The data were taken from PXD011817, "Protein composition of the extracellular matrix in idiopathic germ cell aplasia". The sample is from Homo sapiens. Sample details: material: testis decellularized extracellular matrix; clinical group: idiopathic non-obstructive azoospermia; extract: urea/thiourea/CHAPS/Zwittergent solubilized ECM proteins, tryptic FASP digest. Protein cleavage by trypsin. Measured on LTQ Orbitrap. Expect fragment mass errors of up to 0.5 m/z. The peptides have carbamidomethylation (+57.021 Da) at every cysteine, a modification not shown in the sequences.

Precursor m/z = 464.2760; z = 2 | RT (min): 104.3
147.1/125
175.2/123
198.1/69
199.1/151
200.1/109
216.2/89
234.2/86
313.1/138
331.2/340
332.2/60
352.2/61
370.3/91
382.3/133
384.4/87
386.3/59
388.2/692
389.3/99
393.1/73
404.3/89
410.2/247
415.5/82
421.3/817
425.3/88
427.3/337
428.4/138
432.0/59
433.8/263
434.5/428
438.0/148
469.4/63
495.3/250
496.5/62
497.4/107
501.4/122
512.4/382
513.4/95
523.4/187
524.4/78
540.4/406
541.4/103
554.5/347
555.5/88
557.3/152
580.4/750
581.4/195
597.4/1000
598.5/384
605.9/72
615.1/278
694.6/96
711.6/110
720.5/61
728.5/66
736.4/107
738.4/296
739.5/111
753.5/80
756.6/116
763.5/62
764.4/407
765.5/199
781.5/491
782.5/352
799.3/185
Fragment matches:
  147.1 y1 +K
  234.2 y2 +S
  331.2 y3 +P
  388.2 y4 +G
  501.4 y5 +I
  728.5 y7 +LN
  200.1 b1 +(carb)-R
  427.3 b3 +LN
  540.4 b4 +I
  597.4 b5 +G
  781.5 b7 +PS
  216.2 y2-H2O
  410.2 b3-NH3
  523.4 b4-NH3
  580.4 b5-NH3
  763.5 b7-H2O
  764.4 b7-NH3
  753.5 a7
  389.3 y4 isotope
  524.4 b4-NH3 isotope
  541.4 b4 isotope
  581.4 b5-NH3 isotope
  598.5 b5 isotope
  765.5 b7-NH3 isotope
Candidate peptides: {"(carb)-RLNIGPSK": "highly likely"}
Mass error: +8.3 ppm
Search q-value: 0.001
Organism: Homo sapiens